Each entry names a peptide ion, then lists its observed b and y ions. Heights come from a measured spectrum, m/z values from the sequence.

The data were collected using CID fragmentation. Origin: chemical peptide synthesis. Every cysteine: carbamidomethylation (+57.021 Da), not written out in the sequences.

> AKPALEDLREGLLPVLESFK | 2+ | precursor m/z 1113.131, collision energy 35
381.213   50 [y(3)]
510.256   60 [y(4)]
610.356   20 [b(6)]
623.340   90 [y(5)]
722.408   10 [y(6)]
725.383   140 [b(7)]
750.943   40 [y(13)^2]
752.430   20 [b(14)^2]
801.964   80 [b(15)^2]
808.456   20 [y(14)^2]
819.461   589 [y(7)]
838.467   20 [b(8)]
858.506   30 [b(16)^2]
923.028   60 [b(17)^2]
929.520   10 [y(16)^2]
932.545   100 [y(8)]
966.544   70 [b(18)^2]
994.568   60 [b(9)]
1013.565   999 [y(18)^2]
1040.078   90 [b(19)^2]
1045.629   30 [y(9)]
1077.612   20 [y(19)^2]
1102.651   60 [y(10)]
1123.611   70 [b(10)]
1180.632   40 [b(11)]
1231.693   70 [y(11)]
1293.716   150 [b(12)]
1387.794   80 [y(12)]
1406.800   819 [b(13)]
1500.878   440 [y(13)]
1503.853   20 [b(14)]
1602.921   140 [b(15)]
1615.905   70 [y(14)]
1716.005   100 [b(16)]
1744.948   40 [y(15)]
1845.048   130 [b(17)]
1858.032   30 [y(16)]
1932.080   20 [b(18)]

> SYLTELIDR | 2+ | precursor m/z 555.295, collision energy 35
175.119   45 [y(1)]
251.103   573 [b(2)]
290.146   258 [y(2)]
364.187   314 [b(3)]
403.230   404 [y(3)]
430.248   146 [y(7)^2]
465.234   247 [b(4)]
511.779   90 [y(8)^2]
516.314   438 [y(4)]
594.277   135 [b(5)]
645.357   427 [y(5)]
707.361   191 [b(6)]
746.404   999 [y(6)]
820.445   112 [b(7)]
859.488   954 [y(7)]
935.472   45 [b(8)]

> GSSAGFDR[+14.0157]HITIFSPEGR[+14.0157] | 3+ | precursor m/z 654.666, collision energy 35
189.135   10 [y(1)]
236.629   10 [y(4)^2]
246.156   130 [y(2)]
280.145   20 [y(5)^2]
303.130   20 [b(4)]
353.680   10 [y(6)^2]
360.151   30 [b(5)]
375.199   20 [y(3)]
396.685   20 [b(8)^2]
410.222   40 [y(7)^2]
460.745   30 [y(8)^2]
465.215   250 [b(9)^2]
472.251   340 [y(4)]
507.220   440 [b(6)]
517.287   40 [y(9)^2]
521.757   999 [b(10)^2]
559.283   490 [y(5)]
572.281   440 [b(11)^2]
585.817   70 [y(10)^2]
622.247   270 [b(7)]
628.823   470 [b(12)^2]
670.875   320 [y(11)^2]
702.357   519 [b(13)^2]
706.352   699 [y(6)]
728.389   90 [y(12)^2]
745.873   330 [b(14)^2]
792.363   60 [b(8)]
794.399   50 [b(15)^2]
801.923   130 [y(13)^2]
819.436   330 [y(7)]
830.434   659 [y(14)^2]
858.921   330 [b(16)^2]
865.952   140 [y(15)^2]
887.431   60 [b(17)^2]
909.468   120 [y(16)^2]
920.484   819 [y(8)]
929.422   160 [b(9)]
1033.568   50 [y(9)]
1042.506   60 [b(10)]
1143.554   20 [b(11)]

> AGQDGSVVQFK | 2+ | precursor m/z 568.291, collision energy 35
257.124   190 [b(3)]
294.181   509 [y(2)]
310.692   10 [y(5)^2]
354.208   50 [y(6)^2]
372.151   509 [b(4)]
422.240   769 [y(3)]
429.173   100 [b(5)]
440.232   30 [y(8)^2]
504.261   779 [y(9)^2]
516.205   140 [b(6)]
521.308   889 [y(4)]
532.772   280 [y(10)^2]
615.273   190 [b(7)]
620.377   440 [y(5)]
707.409   330 [y(6)]
714.342   310 [b(8)]
764.430   999 [y(7)]
842.400   330 [b(9)]
879.457   939 [y(8)]
989.469   210 [b(10)]
1007.516   80 [y(9)]

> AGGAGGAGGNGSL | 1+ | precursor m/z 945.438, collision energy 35
371.167   37 [b(6)]
442.204   173 [b(7)]
447.220   37 [y(5)]
499.226   74 [b(8)]
504.241   493 [y(6)]
556.247   86 [b(9)]
575.278   321 [y(7)]
632.300   370 [y(8)]
670.290   579 [b(10)]
689.321   999 [y(9)]
727.312   271 [b(11)]
760.358   308 [y(10)]
814.344   604 [b(12)]
817.380   913 [y(11)]
874.401   197 [y(12)]